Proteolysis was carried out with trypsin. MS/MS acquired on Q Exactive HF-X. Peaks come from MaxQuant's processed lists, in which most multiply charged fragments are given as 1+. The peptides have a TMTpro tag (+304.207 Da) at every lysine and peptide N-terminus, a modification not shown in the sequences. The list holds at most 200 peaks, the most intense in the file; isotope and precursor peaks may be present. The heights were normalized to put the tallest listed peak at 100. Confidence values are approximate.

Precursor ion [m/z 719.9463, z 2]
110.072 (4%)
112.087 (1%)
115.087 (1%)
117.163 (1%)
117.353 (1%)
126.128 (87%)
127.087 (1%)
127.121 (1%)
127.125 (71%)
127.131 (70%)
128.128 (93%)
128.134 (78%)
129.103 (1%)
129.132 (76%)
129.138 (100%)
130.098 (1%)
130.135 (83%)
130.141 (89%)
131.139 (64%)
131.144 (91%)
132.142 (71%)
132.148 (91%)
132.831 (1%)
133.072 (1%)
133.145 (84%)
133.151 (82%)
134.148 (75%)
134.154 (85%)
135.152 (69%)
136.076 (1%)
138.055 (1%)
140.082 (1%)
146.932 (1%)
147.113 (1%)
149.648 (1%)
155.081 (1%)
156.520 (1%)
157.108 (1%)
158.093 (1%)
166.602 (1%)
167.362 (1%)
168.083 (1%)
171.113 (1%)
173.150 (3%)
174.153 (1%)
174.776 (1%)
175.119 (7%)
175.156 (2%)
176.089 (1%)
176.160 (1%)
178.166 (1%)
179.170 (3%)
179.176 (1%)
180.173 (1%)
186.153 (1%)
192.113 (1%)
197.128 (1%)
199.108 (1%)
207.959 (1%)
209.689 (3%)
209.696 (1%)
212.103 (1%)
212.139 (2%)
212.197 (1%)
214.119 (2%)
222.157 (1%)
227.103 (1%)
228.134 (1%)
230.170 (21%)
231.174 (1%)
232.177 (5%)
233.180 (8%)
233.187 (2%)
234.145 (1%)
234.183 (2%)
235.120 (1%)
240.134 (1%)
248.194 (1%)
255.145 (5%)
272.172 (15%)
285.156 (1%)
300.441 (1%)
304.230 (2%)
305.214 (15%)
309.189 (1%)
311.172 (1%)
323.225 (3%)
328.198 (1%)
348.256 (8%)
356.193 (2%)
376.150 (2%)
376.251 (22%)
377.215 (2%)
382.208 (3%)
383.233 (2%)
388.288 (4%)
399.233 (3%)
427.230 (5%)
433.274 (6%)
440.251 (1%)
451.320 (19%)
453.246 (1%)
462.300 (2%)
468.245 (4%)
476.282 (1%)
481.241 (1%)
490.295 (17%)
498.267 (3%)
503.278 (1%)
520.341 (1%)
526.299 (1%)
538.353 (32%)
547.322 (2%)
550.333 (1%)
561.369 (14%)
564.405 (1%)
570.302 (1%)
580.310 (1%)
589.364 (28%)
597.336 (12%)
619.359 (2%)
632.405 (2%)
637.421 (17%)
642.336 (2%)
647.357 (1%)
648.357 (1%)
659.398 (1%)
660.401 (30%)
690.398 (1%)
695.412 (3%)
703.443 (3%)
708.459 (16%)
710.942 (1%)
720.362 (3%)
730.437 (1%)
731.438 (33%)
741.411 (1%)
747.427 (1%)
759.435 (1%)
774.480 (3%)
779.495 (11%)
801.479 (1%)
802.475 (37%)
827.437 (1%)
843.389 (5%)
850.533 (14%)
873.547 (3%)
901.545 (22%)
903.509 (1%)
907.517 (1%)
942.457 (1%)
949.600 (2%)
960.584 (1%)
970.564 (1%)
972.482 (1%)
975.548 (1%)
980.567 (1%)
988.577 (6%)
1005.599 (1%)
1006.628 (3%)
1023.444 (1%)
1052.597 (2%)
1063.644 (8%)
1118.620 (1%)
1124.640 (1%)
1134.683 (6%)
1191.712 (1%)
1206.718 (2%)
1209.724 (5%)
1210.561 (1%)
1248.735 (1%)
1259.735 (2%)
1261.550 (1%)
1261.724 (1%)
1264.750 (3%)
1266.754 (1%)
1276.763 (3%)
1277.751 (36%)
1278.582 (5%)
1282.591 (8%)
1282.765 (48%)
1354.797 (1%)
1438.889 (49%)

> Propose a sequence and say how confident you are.
1. AGGVAAAVSK [confident]

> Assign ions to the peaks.
y1 451.32 | y2 538.35 | y3 637.42 | y4 708.46 | y5 779.50 | y6 850.53 | y7 949.60 | y8 1006.63 | y9 1063.64 | b1 376.25 | b2 433.27 | b3 490.30 | b4 589.36 | b5 660.40 | b6 731.44 | b7 802.48 | b8 901.55 | b9 988.58 | y2-H2O 520.34 | b9-H2O 970.56 | a1 348.26 | a3 462.30 | a4 561.37 | a5 632.41 | a6 703.44 | a7 774.48 | a8 873.55 | a9 960.58 | p-H2O++ 710.94 | p 1438.89 | internal VA 171.11 | internal GGV 214.12 | internal GVA 228.13 | internal GGVA 285.16 | tag ion 305.21 | reporter ion 126.13 | reporter ion 127.12 | reporter ion 127.13 | reporter ion 127.13 | reporter ion 128.13 | reporter ion 128.13 | reporter ion 129.13 | reporter ion 129.14 | reporter ion 130.14 | reporter ion 130.14 | reporter ion 131.14 | reporter ion 131.14 | reporter ion 132.14 | reporter ion 132.15 | reporter ion 133.15 | reporter ion 133.15 | reporter ion 134.15 | reporter ion 134.15 | reporter ion 135.15

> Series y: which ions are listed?
y1, y2, y3, y4, y5, y6, y7, y8 and y9.

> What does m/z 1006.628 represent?
The ion at m/z 1006.628 is y8, corresponding to the last 8 residues (GVAAAVSK), charge 1+.